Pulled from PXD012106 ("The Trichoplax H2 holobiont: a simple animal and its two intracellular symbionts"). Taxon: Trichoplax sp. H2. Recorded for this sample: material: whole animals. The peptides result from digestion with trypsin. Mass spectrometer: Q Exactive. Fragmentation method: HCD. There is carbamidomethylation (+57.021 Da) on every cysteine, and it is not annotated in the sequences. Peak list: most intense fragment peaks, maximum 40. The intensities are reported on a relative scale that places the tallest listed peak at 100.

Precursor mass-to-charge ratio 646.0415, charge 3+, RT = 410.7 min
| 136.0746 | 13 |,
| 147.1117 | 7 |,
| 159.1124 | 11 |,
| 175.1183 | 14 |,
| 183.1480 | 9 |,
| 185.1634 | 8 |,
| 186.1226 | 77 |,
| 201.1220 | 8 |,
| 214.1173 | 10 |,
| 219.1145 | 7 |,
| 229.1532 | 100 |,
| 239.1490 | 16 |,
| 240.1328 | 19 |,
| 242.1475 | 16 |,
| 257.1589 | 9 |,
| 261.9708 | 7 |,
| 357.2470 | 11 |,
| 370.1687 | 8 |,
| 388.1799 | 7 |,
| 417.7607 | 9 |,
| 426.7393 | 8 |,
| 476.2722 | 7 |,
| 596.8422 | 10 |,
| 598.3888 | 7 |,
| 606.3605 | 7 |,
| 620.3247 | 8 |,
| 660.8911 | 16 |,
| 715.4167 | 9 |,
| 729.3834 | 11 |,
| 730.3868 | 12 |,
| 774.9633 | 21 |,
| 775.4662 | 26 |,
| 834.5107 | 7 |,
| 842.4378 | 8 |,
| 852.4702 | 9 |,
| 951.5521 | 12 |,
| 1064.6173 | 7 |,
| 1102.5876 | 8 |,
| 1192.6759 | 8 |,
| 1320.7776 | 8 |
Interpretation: DSGKPPLFFIHVIQKPL [90%]
Calculated monoisotopic mass: 1935.0982 Da | Precursor error: +2.3 ppm | Matched intensity: 40% | Backbone bonds with an ion: 7 of 16 | Stretches of unproven order: D1-K4, P5-F8, F9-I10, I13-Q14, P16-L17
Assigned peaks:
229.1532,y2
357.2470,y3
598.3888,y5
834.5107,y7
417.7607,y7^2+
774.9633,y13^2+
388.1799,b4
842.4378,b8
1102.5876,b10
620.3247,b11^2+
370.1687,b4-18
715.4167,int(PPLFFI)
775.4662,y13^2+ 13C